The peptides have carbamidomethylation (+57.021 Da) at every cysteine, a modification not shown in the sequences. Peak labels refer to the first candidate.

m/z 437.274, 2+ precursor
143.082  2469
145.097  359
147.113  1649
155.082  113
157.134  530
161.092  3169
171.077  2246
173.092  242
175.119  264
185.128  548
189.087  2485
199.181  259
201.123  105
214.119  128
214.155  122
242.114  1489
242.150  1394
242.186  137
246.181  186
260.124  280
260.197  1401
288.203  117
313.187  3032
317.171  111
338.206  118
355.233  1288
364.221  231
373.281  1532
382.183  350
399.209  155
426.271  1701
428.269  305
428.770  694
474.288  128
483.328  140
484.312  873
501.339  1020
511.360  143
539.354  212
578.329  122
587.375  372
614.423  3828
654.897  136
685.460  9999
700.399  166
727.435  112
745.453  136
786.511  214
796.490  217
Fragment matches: internal TA-CO = 145.097 | y1 = 147.113 | internal TA-H2O = 155.082 | internal AL-CO = 157.134 | a2 = 161.092 | b2-H2O = 171.077 | internal TA = 173.092 | internal AL = 185.128 | b2 = 189.087 | internal LQ-CO = 214.155 | b3-H2O = 242.114 | internal LQ = 242.150 | y2-H2O = 242.186 | b3 = 260.124 | y2 = 260.197 | internal ALQ = 313.187 | internal LQL = 355.233 | y3 = 373.281 | internal ALQL = 426.271 | p-H2O^2 = 428.269 | y4-H2O = 483.328 | y4-NH3 = 484.312 | y4 = 501.339 | y5 = 614.423 | y6 = 685.460 | b7 = 727.435 | y7 = 786.511
Leading candidate: STALQLLK [secure]
Modified residues: none
Calculated monoisotopic mass: 872.5331 Da
Bonds covered: 7 of 7
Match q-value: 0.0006
Protein: Aminoacyl tRNA synthase complex-interacting multifunctional protein 2 (Aimp2, Q8R010)
Protein positions: 313-320
Precursor neutral mass: 872.533 Da
Order not shown by the fragments: none

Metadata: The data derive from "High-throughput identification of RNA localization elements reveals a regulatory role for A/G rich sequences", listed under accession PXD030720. Organism(s): Mus musculus. Sample conditions: material: RNA pull-down eluate from differentiated neuronal cell lysate; extract: desthiobiotinylated RNA affinity purification. Peptides were generated by digestion with trypsin. MS used: Q Exactive HF. The software merged each recognised isotope cluster into one peak at charge 1.